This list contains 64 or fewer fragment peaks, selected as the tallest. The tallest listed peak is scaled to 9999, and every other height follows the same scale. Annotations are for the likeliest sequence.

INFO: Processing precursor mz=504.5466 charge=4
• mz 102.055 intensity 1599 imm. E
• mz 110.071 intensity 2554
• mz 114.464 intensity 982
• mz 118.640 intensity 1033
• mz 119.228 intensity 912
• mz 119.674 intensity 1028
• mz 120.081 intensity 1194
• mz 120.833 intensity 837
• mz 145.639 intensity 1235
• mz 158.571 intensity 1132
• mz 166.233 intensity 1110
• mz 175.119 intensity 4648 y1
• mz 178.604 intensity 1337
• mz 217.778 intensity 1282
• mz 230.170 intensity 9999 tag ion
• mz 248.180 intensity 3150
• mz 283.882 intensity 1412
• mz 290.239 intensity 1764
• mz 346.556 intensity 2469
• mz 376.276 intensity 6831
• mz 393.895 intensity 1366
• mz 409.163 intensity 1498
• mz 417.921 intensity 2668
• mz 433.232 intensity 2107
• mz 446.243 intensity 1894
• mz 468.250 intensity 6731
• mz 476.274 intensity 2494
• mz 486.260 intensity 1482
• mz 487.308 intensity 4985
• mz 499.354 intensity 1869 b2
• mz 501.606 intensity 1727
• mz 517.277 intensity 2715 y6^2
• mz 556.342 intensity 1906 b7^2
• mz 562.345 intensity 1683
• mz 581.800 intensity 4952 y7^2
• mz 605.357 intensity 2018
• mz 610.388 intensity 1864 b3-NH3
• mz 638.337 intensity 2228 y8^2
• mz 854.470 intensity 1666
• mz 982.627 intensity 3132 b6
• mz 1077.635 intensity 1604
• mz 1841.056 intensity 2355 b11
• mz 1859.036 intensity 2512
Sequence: (tmt)-RLQLLEEENK(tmt)ER
Confidence: confident
Lower-ranked matches: none
Modified residues: a TMT 6/10/11-plex tag on the N-terminus and a TMT 6/10/11-plex tag on K10
Formula: C81[13C]8H153N23[15N]2O27
Monoisotopic mass: 2014.1577 Da
Mass error: -0.2 ppm
Intensity explained: 36%
Cleavages seen: 6 of 11
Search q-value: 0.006
Observed mass: 2014.157 Da
Residues whose order the peaks leave open: R1-L2, Q3-L4, E8-E11

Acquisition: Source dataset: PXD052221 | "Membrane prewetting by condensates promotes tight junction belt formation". Organism: Canis lupus familiaris. Recorded for this sample: strain: MDCK-II. Proteolysis was carried out with trypsin. Instrument of acquisition: Orbitrap Fusion Lumos.